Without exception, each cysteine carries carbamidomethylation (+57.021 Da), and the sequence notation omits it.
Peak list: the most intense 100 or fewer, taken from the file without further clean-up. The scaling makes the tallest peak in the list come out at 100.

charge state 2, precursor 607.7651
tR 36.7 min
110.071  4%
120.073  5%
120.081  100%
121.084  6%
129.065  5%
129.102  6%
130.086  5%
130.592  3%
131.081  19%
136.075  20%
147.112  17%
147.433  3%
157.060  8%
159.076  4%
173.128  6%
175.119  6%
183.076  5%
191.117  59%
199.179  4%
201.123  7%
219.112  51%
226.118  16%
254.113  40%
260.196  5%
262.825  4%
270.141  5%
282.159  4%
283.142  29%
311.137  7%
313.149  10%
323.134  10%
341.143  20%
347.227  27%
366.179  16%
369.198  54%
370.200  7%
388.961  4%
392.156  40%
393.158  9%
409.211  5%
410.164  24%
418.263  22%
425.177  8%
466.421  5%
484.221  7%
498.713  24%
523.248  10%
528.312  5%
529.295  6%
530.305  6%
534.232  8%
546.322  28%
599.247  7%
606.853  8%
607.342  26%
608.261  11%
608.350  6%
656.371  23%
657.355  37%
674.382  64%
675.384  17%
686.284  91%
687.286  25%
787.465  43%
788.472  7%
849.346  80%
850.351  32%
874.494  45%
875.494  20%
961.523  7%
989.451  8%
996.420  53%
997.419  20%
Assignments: 175.12 y1, 369.20 y3, 484.22 y4, 599.25 y5, 686.28 y6, 849.35 y7, 425.18 y7++, 996.42 y8, 498.71 y8++, 534.23 y9++, 219.11 b2, 366.18 b3, 191.12 a2, 283.14 int FY-CO, 311.14 int FY, 110.07 imm. H, 120.08 imm. F, 136.08 imm. Y, 121.08 imm. F 13C, 370.20 y3 13C, 687.29 y6 13C, 850.35 y7 13C, 997.42 y8 13C
Candidates, best first:
- FAFYSDDHGR, 99%
Mods: none | Formula: C55H71N15O17 | Calculated monoisotopic mass: 1213.5152 Da | Cleavages seen: 8 of 9 | Species: Homo sapiens | Order taken from the database: H8-G9

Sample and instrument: Sampled organism(s): Homo sapiens. The fragmentation method was HCD.